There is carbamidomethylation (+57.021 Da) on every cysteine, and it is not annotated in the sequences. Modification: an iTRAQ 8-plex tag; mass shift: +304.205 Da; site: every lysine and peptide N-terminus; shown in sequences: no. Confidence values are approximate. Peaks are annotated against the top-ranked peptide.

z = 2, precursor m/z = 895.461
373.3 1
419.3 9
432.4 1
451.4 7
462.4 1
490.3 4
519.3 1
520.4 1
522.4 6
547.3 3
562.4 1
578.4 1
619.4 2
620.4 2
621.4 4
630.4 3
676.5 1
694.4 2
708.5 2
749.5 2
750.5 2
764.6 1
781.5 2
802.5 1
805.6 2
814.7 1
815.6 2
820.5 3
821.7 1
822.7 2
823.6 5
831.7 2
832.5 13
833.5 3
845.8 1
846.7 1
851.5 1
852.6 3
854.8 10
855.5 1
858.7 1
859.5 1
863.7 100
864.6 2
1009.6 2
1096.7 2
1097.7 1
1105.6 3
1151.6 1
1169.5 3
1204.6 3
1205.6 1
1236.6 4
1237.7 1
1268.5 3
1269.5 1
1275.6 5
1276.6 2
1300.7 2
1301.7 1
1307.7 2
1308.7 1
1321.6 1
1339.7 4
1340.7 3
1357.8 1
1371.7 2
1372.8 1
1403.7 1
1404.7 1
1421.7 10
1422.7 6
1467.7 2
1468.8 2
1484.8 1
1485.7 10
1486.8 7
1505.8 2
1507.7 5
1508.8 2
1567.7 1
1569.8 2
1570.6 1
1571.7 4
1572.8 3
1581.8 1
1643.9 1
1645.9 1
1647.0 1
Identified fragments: 451.4 y1 | 522.4 y2 | 621.4 y3 | 1009.6 y7 | 1300.7 y10 | 1371.7 y11 | 419.3 b1 | 490.3 b2 | 547.3 b3 | 1169.5 b9 | 1268.5 b10 | 1339.7 b11 | 820.5 y5-NH3 | 821.7 y5-NH3 M+1 | 1269.5 b10 M+1 | 1301.7 y10 M+1 | 1340.7 b11 M+1 | 1372.8 y11 M+1
Interpretation: NAGM[+15.9949]SDGSEVAK [0.90]
PTMs: oxidation on M4
Formula: C59[13C]14H124N20[15N]2O27S
Calculated mass: 1788.9137 Da
Cleavages seen: 7 of 11
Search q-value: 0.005
Neutral mass: 1788.907 Da
Order taken from the database: M4-S5, D6-E9

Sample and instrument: Species of origin: Rattus rattus. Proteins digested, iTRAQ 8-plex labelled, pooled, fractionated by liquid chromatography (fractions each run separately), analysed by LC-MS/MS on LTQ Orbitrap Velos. Recorded for this sample: material: INS-1E insulinoma cells; strain: INS-1E. Proteins were cut into peptides with trypsin. MS2 spectra: CID, acquired on LTQ Orbitrap Velos. Fragment masses are of low resolution, good to about 0.5 m/z.